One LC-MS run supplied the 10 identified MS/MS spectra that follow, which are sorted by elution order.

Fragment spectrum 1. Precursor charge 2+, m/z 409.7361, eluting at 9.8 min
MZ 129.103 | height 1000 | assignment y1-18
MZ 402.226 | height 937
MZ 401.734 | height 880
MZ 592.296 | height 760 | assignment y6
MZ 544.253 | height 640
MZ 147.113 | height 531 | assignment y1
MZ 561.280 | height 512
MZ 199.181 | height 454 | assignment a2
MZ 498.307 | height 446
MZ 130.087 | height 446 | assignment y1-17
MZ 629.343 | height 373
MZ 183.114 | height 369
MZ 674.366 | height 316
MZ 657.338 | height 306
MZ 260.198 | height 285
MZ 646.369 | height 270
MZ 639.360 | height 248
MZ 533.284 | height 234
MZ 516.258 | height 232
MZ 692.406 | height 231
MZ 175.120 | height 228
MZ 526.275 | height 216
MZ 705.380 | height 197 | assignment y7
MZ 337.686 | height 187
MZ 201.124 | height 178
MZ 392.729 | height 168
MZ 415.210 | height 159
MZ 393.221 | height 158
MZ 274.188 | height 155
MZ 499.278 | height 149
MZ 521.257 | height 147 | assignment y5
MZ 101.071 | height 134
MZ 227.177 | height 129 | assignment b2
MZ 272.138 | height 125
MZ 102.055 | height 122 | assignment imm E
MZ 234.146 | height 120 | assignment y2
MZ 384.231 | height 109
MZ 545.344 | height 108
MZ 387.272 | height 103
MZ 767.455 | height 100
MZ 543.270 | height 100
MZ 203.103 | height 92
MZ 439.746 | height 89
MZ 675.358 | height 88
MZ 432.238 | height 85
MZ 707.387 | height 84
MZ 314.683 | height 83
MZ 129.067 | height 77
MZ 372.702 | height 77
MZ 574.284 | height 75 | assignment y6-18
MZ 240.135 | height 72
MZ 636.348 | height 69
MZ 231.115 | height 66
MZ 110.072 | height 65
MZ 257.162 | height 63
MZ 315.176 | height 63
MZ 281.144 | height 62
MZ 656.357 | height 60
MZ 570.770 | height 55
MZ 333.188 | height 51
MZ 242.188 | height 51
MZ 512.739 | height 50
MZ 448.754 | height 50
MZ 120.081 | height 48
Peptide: LLAGTESK (secure)

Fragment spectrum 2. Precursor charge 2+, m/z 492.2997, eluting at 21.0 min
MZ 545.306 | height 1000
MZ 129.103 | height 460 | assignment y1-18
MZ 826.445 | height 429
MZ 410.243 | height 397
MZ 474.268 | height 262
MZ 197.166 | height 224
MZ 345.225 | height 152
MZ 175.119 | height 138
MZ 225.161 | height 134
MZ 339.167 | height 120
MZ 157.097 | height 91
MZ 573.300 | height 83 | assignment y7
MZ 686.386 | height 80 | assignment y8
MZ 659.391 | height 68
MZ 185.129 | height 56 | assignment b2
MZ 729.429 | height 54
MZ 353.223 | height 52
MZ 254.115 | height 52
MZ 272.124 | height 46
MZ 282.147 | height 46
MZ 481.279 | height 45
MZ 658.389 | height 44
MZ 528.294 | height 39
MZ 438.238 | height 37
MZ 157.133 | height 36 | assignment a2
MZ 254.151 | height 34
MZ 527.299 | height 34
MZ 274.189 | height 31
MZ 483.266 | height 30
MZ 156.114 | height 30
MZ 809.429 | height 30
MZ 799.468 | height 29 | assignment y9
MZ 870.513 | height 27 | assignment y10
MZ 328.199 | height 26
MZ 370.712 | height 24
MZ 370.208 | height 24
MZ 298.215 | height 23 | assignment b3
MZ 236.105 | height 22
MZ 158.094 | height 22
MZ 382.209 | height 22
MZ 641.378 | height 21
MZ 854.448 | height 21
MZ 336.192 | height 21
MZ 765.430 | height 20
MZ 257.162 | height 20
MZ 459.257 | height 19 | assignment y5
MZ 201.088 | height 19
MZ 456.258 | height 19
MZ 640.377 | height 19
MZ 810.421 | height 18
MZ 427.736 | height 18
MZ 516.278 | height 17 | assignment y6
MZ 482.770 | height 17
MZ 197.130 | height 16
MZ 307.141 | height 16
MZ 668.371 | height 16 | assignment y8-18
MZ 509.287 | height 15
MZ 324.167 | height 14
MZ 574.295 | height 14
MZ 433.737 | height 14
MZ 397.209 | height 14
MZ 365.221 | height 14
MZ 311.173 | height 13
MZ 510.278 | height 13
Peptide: IAILGGPGTGK (probable)

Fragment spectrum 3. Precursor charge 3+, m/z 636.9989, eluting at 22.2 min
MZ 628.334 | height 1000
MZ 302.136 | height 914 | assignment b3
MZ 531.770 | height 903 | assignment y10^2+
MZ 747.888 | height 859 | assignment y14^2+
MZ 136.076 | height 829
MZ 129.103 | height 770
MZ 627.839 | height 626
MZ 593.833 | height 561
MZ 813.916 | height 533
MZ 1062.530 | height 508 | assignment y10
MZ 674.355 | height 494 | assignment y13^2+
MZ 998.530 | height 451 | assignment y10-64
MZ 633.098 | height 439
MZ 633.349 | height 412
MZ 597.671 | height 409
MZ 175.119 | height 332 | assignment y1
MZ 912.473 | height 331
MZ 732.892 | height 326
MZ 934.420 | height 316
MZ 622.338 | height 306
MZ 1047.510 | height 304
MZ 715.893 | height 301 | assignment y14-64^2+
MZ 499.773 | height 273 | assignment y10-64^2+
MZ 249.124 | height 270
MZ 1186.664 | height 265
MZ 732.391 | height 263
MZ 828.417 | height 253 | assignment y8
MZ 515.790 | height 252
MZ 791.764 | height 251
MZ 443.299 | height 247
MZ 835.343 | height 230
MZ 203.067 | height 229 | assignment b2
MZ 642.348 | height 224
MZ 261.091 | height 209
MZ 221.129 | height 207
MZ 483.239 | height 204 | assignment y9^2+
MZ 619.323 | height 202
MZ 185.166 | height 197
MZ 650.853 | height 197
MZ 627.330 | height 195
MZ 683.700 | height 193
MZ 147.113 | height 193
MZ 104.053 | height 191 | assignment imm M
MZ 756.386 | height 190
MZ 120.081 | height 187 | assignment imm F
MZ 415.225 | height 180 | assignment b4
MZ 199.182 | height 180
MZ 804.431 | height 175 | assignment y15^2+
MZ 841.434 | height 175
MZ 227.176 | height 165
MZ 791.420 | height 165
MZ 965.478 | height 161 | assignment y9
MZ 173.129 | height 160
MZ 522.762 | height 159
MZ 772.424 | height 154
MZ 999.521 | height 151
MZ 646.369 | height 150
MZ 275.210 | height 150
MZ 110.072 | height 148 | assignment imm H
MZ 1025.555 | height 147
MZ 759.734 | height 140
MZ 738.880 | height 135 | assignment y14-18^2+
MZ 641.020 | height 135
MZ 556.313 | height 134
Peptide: SDVIFTALPHGHAM(+15.99)AVAR (probable)

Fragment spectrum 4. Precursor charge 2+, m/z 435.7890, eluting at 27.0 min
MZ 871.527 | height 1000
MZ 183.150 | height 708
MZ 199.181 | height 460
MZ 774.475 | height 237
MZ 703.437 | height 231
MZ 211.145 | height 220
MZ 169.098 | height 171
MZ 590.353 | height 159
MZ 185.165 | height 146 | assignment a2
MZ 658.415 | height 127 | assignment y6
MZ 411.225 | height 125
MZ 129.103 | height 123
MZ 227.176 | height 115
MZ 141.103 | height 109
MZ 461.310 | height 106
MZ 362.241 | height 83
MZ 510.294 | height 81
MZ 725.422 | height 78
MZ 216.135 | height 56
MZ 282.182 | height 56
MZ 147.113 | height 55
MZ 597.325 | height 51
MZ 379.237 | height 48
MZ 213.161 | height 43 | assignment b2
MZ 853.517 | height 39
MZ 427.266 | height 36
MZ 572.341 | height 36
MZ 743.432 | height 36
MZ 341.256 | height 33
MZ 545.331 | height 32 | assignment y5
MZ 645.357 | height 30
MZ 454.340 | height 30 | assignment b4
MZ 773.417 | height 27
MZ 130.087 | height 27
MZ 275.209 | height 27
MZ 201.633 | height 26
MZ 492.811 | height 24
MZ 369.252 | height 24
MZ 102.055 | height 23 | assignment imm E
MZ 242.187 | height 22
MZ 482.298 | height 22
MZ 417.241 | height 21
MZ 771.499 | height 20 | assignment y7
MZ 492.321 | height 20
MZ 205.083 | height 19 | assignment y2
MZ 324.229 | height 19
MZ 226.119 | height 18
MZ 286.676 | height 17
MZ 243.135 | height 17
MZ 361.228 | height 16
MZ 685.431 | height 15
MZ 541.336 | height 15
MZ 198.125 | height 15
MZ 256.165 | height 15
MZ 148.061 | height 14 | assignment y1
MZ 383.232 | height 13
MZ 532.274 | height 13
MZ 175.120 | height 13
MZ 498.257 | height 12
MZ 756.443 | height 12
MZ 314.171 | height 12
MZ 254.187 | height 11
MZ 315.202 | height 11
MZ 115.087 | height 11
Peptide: VIIKVLGE (probable)
Probable second peptide in the scan: ILPIPAIEVSKK, 3+, precursor 436.62. Ions: y1 147.11, b2 227.18, y2 275.21, b3 324.23, y3 362.24, y4 461.31, y5 590.35, y6 703.44, y7 774.48, y8 871.53

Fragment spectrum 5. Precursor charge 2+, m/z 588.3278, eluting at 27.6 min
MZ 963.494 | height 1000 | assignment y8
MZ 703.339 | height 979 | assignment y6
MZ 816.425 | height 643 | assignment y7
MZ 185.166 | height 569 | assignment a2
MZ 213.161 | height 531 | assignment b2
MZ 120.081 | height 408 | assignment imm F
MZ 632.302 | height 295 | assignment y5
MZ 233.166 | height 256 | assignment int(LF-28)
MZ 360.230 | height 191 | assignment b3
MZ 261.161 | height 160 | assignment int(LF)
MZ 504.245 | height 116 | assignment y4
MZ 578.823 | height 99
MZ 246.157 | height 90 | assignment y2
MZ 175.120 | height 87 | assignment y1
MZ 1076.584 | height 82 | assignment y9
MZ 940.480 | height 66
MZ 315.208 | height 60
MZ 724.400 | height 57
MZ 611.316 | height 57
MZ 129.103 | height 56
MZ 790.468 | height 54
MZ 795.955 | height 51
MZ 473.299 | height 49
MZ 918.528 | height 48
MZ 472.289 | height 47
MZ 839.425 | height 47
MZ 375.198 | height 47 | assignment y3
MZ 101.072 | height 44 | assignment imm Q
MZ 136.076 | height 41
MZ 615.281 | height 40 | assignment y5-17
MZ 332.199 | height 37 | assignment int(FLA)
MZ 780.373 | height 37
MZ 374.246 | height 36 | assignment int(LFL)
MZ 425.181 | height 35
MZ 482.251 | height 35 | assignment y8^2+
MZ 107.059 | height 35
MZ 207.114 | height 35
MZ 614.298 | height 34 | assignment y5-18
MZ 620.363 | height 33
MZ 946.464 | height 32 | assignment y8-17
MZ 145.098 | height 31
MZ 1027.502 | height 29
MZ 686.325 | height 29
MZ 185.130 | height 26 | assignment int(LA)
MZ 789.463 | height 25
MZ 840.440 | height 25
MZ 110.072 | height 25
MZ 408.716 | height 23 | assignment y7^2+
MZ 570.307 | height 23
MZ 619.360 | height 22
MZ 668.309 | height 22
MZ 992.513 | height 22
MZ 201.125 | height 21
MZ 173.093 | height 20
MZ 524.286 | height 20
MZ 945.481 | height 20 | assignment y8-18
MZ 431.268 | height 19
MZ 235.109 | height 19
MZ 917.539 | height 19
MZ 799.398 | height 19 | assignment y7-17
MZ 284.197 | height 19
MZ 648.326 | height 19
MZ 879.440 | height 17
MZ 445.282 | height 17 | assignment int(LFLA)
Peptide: VLFLAQEEAR (secure)

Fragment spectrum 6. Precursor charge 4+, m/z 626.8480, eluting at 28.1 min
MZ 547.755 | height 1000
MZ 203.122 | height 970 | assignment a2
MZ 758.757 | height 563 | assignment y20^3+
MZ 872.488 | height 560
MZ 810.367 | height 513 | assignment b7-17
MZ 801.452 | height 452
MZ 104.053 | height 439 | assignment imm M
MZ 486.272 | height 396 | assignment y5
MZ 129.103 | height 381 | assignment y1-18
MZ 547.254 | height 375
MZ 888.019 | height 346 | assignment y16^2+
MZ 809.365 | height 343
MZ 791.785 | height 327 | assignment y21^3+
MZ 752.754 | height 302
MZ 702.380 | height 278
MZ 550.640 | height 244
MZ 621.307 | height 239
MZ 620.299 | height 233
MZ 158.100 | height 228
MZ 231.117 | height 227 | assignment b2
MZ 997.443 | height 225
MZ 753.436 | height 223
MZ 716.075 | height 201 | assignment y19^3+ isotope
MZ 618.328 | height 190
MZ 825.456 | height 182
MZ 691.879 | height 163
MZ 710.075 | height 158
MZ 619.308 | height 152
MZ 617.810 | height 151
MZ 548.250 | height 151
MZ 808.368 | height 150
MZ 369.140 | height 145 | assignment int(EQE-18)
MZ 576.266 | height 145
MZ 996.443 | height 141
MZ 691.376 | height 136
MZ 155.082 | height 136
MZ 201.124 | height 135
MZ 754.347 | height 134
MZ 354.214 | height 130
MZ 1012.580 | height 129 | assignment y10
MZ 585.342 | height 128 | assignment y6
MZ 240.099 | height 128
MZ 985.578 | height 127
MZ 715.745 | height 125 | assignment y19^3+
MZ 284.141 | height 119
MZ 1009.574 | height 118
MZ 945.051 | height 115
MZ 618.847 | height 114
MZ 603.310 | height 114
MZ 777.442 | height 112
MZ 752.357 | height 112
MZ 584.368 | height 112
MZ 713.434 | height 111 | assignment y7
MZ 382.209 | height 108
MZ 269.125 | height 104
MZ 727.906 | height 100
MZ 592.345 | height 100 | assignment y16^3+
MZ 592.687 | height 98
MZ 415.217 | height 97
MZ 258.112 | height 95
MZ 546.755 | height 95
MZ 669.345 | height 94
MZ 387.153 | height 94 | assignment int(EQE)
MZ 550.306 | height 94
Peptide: MVEQELPKYFKVGEIKVPGGQK (probable)

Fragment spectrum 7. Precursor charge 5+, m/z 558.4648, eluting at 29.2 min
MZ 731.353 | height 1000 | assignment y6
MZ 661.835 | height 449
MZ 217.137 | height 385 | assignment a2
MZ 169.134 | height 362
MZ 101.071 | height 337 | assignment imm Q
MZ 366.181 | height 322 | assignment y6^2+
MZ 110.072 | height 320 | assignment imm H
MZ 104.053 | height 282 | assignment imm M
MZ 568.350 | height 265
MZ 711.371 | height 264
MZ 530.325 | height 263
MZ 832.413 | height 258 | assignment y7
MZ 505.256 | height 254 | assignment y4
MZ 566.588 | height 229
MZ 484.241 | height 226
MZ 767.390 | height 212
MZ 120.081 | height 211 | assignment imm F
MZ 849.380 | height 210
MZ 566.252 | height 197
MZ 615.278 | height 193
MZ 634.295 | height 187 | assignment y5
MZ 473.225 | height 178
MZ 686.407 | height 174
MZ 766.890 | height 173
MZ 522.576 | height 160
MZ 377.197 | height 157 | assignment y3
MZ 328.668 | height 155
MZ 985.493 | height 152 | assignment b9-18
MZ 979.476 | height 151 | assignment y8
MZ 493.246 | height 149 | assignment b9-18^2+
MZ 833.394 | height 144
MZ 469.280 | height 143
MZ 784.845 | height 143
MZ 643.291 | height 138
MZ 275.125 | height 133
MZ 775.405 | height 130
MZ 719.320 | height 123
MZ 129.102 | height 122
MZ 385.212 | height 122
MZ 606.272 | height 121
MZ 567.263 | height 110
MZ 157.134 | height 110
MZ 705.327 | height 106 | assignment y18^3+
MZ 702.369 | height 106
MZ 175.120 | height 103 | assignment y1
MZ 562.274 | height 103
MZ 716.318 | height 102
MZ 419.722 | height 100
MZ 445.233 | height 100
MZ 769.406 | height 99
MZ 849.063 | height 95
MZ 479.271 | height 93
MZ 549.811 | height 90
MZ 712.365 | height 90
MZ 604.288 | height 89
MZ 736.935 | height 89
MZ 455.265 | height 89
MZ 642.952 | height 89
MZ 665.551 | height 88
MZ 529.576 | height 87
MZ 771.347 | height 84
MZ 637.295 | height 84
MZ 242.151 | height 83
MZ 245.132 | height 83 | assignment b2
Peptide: IMDTTLRDGMHAMAHQFTPEQMAR (probable)

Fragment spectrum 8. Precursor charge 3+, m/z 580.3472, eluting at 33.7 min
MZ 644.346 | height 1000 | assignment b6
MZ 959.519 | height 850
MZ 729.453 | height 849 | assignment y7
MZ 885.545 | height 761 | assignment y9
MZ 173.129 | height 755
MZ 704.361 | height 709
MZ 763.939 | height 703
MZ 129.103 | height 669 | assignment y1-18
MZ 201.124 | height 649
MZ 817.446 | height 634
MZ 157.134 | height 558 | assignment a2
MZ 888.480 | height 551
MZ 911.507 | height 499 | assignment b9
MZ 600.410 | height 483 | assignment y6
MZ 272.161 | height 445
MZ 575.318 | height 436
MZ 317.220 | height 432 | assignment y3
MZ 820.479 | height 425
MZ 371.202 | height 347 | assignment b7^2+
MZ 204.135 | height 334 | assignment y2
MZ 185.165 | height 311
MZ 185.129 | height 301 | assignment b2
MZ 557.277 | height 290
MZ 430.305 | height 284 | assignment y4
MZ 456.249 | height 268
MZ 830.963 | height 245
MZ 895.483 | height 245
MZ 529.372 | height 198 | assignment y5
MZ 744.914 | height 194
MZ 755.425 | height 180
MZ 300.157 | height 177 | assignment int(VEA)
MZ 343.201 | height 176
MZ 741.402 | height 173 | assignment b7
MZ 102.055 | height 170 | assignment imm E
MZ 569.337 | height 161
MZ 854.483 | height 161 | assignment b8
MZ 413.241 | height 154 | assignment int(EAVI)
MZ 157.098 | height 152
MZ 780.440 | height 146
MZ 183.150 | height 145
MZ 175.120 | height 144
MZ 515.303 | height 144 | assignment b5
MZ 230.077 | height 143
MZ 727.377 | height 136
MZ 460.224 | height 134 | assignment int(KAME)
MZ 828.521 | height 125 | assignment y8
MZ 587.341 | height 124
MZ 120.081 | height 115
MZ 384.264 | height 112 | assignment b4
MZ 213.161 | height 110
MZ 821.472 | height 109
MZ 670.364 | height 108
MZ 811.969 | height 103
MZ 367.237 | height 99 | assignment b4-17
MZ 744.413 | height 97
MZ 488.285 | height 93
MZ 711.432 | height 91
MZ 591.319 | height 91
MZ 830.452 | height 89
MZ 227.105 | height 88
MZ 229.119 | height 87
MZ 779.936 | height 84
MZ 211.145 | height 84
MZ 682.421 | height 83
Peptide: ALKAMEPLGVEAVIIGK (secure)

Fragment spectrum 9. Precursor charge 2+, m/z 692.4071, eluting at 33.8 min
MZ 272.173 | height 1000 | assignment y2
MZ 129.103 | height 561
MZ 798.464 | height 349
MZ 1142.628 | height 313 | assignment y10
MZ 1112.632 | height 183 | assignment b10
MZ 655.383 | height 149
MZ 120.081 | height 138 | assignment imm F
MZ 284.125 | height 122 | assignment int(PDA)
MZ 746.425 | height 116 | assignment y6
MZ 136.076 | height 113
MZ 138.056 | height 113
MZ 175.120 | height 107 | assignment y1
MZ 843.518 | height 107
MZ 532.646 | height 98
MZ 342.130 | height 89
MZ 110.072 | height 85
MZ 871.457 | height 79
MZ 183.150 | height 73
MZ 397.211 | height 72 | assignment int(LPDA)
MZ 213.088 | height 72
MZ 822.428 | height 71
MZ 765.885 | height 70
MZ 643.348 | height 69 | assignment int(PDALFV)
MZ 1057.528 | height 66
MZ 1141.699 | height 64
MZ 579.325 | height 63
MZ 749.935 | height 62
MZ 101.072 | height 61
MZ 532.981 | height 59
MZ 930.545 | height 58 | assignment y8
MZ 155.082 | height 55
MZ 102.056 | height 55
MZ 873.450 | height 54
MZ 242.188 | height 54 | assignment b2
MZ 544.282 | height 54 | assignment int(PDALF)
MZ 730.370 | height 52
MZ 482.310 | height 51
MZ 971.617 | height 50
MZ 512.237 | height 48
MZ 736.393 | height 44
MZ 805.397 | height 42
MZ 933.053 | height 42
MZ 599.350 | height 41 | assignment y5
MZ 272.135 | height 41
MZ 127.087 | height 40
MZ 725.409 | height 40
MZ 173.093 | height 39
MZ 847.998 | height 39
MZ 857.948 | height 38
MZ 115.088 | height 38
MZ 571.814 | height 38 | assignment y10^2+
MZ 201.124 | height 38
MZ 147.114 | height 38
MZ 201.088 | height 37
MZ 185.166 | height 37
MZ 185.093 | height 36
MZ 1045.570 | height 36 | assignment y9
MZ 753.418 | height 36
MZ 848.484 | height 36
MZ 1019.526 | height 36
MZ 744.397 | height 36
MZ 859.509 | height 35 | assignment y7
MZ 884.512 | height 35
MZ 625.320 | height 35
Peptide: KLPDALFVIDPR (secure)

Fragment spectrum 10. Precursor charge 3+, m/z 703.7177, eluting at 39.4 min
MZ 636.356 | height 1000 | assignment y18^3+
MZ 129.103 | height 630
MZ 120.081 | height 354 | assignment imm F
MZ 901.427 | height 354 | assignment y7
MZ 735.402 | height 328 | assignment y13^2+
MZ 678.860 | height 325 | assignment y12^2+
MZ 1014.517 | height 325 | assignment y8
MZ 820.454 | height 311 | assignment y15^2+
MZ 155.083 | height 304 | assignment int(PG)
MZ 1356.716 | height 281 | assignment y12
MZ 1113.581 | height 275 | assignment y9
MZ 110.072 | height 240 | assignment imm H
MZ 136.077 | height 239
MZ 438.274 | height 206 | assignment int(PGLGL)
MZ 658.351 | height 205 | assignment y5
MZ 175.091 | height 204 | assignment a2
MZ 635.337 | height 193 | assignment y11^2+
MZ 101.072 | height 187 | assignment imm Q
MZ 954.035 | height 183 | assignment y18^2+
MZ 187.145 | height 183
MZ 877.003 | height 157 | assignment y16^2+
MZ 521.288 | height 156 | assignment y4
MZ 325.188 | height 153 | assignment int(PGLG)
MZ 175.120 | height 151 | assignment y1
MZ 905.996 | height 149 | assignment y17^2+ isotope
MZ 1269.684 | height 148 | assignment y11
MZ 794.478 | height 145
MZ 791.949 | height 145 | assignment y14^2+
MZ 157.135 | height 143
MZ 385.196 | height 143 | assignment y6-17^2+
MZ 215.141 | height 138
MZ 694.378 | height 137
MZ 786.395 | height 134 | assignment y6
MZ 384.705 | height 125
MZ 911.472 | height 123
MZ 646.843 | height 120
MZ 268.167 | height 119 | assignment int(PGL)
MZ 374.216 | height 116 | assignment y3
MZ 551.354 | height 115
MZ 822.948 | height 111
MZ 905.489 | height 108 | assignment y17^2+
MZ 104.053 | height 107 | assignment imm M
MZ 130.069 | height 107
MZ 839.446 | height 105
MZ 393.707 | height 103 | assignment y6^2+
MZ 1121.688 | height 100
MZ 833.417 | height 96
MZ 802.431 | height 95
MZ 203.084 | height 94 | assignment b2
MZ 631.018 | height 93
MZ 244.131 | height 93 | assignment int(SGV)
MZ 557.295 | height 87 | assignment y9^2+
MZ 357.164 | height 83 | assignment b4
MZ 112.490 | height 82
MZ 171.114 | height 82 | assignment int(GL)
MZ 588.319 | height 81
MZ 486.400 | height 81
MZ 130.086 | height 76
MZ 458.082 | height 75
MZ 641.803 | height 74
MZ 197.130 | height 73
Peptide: MAPGLGLISGVVIDQHFAQR (secure)

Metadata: Sample organism: Desulfofundulus sp. TPOSR. The study asks which enzymes a newly isolated thermophilic sulfate reducer uses to oxidise methanol, since its methyl transferase operon is incomplete. Cells were grown with sulfate and methanol, ethanol or lactate as electron donor, in medium with or without cobalt and vitamin B12, and whole-cell proteomes were compared by label-free quantification. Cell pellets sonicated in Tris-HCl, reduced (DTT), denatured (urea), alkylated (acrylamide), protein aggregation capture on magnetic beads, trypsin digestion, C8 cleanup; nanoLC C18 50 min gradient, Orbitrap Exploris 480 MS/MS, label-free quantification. Proteins were proteolysed with trypsin. Fragmentation: HCD; instrument: Orbitrap Exploris 480.